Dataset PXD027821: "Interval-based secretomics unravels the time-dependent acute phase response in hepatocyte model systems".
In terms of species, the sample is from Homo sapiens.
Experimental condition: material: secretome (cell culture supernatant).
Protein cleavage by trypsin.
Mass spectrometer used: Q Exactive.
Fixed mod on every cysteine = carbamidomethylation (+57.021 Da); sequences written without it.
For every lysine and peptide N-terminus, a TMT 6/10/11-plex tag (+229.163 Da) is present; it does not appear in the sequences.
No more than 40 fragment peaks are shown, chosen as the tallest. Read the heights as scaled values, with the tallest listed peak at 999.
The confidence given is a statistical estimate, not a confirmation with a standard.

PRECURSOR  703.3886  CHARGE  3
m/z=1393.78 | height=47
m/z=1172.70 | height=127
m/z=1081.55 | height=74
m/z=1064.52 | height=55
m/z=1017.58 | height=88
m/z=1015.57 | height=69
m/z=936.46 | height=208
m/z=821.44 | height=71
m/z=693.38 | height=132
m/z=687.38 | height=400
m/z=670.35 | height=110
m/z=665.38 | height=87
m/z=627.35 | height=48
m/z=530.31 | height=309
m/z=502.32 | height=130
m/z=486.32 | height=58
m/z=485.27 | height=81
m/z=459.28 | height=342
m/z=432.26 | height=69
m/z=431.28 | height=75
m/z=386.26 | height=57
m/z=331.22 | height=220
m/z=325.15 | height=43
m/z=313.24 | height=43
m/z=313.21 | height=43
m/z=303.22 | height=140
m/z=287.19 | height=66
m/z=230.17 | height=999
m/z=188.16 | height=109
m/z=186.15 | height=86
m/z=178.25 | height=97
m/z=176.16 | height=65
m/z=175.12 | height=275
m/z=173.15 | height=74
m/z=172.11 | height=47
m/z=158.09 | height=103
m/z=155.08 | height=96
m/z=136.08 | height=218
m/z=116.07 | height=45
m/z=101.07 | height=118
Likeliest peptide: TQAYQDQKPGTSGLR (0.99)
PTMs: only the fixed ones
Calculated monoisotopic mass: 2107.1428 Da
Mass error: +0.6 ppm
Share of listed intensity explained: 79%
Cleavages seen: 10 of 14
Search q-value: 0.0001
From protein: Phosphoglucomutase-1 (PGM1, P36871)
Protein positions: 9-23
Species: Homo sapiens
Residues whose order the peaks leave open: P9-T11, S12-L14
Peak identities:
175.12 y1
432.26 y4
687.38 y7
1172.70 y9
331.22 b1
459.28 b2
530.31 b3
693.38 b4
821.44 b5
936.46 b6
1064.52 b7
158.09 y1-NH3
670.35 y7-NH3
303.22 a1
431.28 a2
502.32 a3
665.38 a4
155.08 int(PG)
486.32 int(QK)
101.07 Imm-Q
136.08 Imm-Y
230.17 cleaved tag